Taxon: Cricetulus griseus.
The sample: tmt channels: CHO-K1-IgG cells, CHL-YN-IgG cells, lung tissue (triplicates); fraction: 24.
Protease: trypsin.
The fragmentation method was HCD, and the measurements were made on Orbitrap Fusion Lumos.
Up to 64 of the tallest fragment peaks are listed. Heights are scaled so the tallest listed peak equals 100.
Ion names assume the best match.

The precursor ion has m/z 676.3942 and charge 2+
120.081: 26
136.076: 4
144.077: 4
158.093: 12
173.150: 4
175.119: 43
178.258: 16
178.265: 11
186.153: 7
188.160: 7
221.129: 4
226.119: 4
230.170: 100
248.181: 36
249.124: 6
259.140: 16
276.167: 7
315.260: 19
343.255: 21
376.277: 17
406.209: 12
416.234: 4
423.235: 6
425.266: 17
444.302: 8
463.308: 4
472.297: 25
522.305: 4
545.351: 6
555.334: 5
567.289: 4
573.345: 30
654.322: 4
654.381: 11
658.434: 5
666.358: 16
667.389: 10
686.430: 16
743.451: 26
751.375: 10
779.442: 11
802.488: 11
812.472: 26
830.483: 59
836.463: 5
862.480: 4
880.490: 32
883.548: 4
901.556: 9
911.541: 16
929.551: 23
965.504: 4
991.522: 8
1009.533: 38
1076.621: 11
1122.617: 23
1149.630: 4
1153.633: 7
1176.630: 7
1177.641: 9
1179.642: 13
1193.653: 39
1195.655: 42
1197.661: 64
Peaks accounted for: 175.12 y1 +R, 276.17 y2 +T, 423.24 y3 +F, 522.31 y4 +V, 666.36 y6 +GS, 779.44 y7 +I, 880.49 y8 +T, 1009.53 y9 +E, 343.26 b1 +[TMT6plex]-L, 472.30 b2 +E, 573.35 b3 +T, 686.43 b4 +I, 743.45 b5 +G, 830.48 b6 +S, 929.55 b7 +V, 1076.62 b8 +F, 158.09 y1-NH3, 259.14 y2-NH3, 406.21 y3-NH3, 862.48 y8-H2O, 991.52 y9-H2O, 555.33 b3-H2O, 812.47 b6-H2O, 911.54 b7-H2O, 315.26 a1, 444.30 a2, 545.35 a3, 658.43 a4, 802.49 a6, 901.56 a7, 667.39 p-H2O(2+), 221.13 internal-FT-CO, 249.12 internal-FT, 120.08 imm. F, 230.17 intact tag
Proposed sequence: [TMT6plex]-LETIGSVFTR
ID confidence: 0.99
Close rivals: none close
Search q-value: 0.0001; From protein: Small ribosomal subunit protein mS23 (Mrps23, G3H1E0); Measured neutral mass: 1350.774 Da; Order not fixed by the main ion series: none